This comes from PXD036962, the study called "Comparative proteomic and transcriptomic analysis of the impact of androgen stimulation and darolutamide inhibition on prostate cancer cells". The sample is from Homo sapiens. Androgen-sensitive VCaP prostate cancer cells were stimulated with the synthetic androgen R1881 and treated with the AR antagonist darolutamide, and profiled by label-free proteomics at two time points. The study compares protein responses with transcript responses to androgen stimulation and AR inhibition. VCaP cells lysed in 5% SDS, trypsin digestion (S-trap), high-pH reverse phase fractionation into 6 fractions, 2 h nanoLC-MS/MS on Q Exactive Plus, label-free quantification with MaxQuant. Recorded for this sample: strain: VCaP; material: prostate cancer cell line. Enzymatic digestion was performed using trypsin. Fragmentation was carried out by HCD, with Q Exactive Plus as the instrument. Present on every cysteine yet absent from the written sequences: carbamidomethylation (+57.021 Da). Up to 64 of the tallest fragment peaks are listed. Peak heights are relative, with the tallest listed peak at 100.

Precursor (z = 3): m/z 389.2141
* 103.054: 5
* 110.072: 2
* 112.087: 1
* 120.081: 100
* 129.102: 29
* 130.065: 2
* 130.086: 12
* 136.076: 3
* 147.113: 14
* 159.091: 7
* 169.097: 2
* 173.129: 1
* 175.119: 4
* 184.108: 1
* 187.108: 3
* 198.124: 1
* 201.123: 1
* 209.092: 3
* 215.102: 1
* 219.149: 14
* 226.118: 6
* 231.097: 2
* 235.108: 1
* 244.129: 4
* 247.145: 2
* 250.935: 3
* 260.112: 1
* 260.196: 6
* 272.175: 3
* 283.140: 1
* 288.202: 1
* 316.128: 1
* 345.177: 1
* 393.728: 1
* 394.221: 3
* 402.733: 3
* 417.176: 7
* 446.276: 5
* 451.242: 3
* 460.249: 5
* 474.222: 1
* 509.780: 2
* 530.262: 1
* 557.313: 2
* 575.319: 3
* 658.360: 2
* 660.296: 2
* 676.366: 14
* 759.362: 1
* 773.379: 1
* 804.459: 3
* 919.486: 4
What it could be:
1. FVDKTEWIK 99%
Molecular formula: C56H84N12O15 | Precursor error: +2.2 ppm | Matched intensity: 84% | Bond coverage: 8 of 8 | Source protein: Proteasome adapter and scaffold protein ECM29 (ECPAS, Q5VYK3) | Position in protein: 691-699 | Taxon: Homo sapiens | Precursor neutral mass: 1164.620 Da
Fragment matches:
| m/z | ion |
|---|---|
| 120.08 | immonium F |
| 129.10 | y1-H2O |
| 147.11 | y1 |
| 219.15 | a2 |
| 676.37 | y5 |
| 130.09 | y1-NH3 |
| 417.18 | TEW internal |
| 159.09 | immonium W |
| 260.20 | y2 |
| 446.28 | y3 |
| 460.25 | y7++ |
| 244.13 | DK internal |
| 919.49 | y7 |
| 575.32 | y4 |
| 402.73 | y6++ |
| 804.46 | y6 |
| 187.11 | VD-CO internal |
| 394.22 | y6-NH3++ |
| 451.24 | y7-H2O++ |
| 658.36 | y5-H2O |
| 231.10 | TE internal |
| 509.78 | y8++ |
| 247.15 | b2 |
| 557.31 | y4-H2O |
| 215.10 | VD internal |
| 474.22 | DKTE internal |
| 530.26 | TEWI internal |
| 345.18 | DKT internal |
| 316.13 | EW internal |
| 393.73 | y6-H2O++ |